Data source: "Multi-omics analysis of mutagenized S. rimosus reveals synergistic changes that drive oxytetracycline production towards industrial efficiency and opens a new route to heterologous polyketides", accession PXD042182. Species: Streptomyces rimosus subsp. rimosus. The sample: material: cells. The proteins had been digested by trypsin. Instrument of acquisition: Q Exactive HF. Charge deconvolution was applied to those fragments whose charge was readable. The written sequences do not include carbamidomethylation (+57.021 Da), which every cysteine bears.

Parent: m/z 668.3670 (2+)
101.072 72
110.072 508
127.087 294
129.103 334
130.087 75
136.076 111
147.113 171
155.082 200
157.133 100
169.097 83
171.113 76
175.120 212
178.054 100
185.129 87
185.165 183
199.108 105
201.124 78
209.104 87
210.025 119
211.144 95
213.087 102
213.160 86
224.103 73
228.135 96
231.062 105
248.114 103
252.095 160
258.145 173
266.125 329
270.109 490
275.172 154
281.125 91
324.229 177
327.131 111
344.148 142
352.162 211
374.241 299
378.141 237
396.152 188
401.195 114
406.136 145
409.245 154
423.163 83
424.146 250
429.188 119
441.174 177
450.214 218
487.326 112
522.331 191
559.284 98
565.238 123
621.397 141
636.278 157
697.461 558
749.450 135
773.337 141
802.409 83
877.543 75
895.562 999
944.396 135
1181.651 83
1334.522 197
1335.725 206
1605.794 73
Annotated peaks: y1 +K (147.11); y2 +Q (275.17); y3 +V (374.24); y4 +I (487.33); y6 +PL (697.46); y8 +PT (895.56); y11 +DGN (1181.65); b2 +GP (155.08); b3 +D (270.11); b4 +G (327.13); b5 +N (441.17); y1-H2O (129.10); y1-NH3 (130.09); y2-NH3 (258.15); b3-H2O (252.10); b5-H2O (423.16); b5-NH3 (424.15); a2 (127.09); precursor (1335.73); internal-PLI (324.23); internal-PTPL (409.25); internal-PTPLI (522.33); internal-PTPLIV (621.40); immonium Q (101.07)
Rank 1: GPDGNPTPLIVQK
Confidence: secure
PTMs: none
Precursor error: +0.0 ppm
Explained intensity: 51%
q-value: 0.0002
Source protein: Arginine--tRNA ligase (argS3, A0ABY3Z4H3)
Measured neutral mass: 1334.719 Da
Stretches of unproven order: G1-P2, P6-T7, P8-L9